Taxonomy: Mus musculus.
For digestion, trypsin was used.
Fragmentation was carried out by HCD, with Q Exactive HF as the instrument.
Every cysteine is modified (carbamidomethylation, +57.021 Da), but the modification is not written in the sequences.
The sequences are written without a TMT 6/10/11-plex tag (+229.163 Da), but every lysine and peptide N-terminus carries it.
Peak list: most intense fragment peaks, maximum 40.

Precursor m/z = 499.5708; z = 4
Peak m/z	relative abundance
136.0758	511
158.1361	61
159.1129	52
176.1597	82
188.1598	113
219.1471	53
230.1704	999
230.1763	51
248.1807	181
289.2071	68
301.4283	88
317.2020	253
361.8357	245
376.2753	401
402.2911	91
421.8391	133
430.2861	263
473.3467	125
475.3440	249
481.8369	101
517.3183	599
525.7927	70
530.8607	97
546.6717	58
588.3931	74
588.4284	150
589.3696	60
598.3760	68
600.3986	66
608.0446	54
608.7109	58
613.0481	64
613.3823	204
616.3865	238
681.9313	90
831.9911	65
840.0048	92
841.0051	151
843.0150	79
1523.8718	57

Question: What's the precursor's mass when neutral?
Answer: The expression (m/z − 1.00728) × 4 evaluates to 1994.254 Da.

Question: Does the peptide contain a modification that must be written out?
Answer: No, none to report.

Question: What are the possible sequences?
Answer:
1. SISVYRDKLVK, 99%

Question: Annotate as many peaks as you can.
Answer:
ion	m/z
Y immonium	136.0758
intact tag	230.1704
a1	289.2071
b1	317.2020
y1	376.2753
a2	402.2911
b2	430.2861
y4 2+	473.3467
y2	475.3440
b3	517.3183
b7 2+	525.7927
y5 2+	530.8607
a4	588.3931
y3	588.4284
b4-H2O	598.3760
y6-NH3 2+	600.3986
b4	616.3865
y7-NH3 2+	681.9313

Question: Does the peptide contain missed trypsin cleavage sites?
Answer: Missed sites: 2, after R6 and K8.

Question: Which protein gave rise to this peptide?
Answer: Thy-1 membrane glycoprotein (Thy1, P01831), residues 120 to 130.

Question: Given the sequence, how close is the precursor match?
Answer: Error +2.2 ppm vs. calculated m/z 499.5697.